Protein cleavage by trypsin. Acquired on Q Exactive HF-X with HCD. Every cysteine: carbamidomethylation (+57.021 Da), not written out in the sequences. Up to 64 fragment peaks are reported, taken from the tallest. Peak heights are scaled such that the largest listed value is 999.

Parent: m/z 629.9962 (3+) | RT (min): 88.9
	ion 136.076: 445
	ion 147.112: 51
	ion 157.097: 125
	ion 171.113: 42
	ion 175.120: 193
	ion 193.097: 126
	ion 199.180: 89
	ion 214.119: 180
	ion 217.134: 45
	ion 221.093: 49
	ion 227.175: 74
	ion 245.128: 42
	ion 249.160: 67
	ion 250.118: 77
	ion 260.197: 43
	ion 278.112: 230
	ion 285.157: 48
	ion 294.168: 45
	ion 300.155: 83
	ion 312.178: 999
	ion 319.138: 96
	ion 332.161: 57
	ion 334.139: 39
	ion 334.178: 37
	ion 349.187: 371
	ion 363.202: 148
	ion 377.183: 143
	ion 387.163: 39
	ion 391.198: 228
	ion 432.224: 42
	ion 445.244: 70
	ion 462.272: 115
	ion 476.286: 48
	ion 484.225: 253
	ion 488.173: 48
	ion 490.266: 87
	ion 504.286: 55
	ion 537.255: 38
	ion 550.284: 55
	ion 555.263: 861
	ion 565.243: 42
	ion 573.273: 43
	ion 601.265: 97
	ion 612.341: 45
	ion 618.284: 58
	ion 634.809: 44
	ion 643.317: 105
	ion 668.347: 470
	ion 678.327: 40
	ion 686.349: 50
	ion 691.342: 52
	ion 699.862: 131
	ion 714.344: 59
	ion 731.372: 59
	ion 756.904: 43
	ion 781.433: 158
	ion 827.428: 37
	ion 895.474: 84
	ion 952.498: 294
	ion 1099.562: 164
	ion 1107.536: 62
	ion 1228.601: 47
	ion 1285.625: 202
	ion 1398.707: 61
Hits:
  VGGYILGEFGNLIAGDHR (0.99)
Molecular formula: C85H130N24O25
Theoretical neutral mass: 1886.9639 Da
Error: +1.5 ppm
Matched intensity: 84%
Peaks accounted for:
	ion 136.076: 445 = Y immonium
	ion 147.112: 51 = unassigned
	ion 157.097: 125 = b2
	ion 171.113: 42 = int LG
	ion 175.120: 193 = y1
	ion 193.097: 126 = int GY-CO
	ion 199.180: 89 = int IL-CO
	ion 214.119: 180 = b3
	ion 217.134: 45 = unassigned
	ion 221.093: 49 = int GY
	ion 227.175: 74 = int IL
	ion 245.128: 42 = unassigned
	ion 249.160: 67 = unassigned
	ion 250.118: 77 = unassigned
	ion 260.197: 43 = unassigned
	ion 278.112: 230 = int GGY
	ion 285.157: 48 = int GNL
	ion 294.168: 45 = y2-H2O
	ion 300.155: 83 = int LGE
	ion 312.178: 999 = y2
	ion 319.138: 96 = int FGN
	ion 332.161: 57 = unassigned
	ion 334.139: 39 = int GEF
	ion 334.178: 37 = int GYI
	ion 349.187: 371 = a4
	ion 363.202: 148 = unassigned
	ion 377.183: 143 = b4
	ion 387.163: 39 = unassigned
	ion 391.198: 228 = int GGYI
	ion 432.224: 42 = int FGNL
	ion 445.244: 70 = unassigned
	ion 462.272: 115 = a5
	ion 476.286: 48 = unassigned
	ion 484.225: 253 = y4
	ion 488.173: 48 = unassigned
	ion 490.266: 87 = b5
	ion 504.286: 55 = unassigned
	ion 537.255: 38 = y5-H2O
	ion 550.284: 55 = y10^2+
	ion 555.263: 861 = y5
	ion 565.243: 42 = unassigned
	ion 573.273: 43 = unassigned
	ion 601.265: 97 = unassigned
	ion 612.341: 45 = unassigned
	ion 618.284: 58 = unassigned
	ion 634.809: 44 = y12-NH3^2+
	ion 643.317: 105 = y12^2+
	ion 668.347: 470 = y6
	ion 678.327: 40 = unassigned
	ion 686.349: 50 = unassigned
	ion 691.342: 52 = y13-NH3^2+
	ion 699.862: 131 = y13^2+
	ion 714.344: 59 = unassigned
	ion 731.372: 59 = unassigned
	ion 756.904: 43 = unassigned
	ion 781.433: 158 = y7
	ion 827.428: 37 = unassigned
	ion 895.474: 84 = y8
	ion 952.498: 294 = y9
	ion 1099.562: 164 = y10
	ion 1107.536: 62 = b11
	ion 1228.601: 47 = y11
	ion 1285.625: 202 = y12
	ion 1398.707: 61 = y13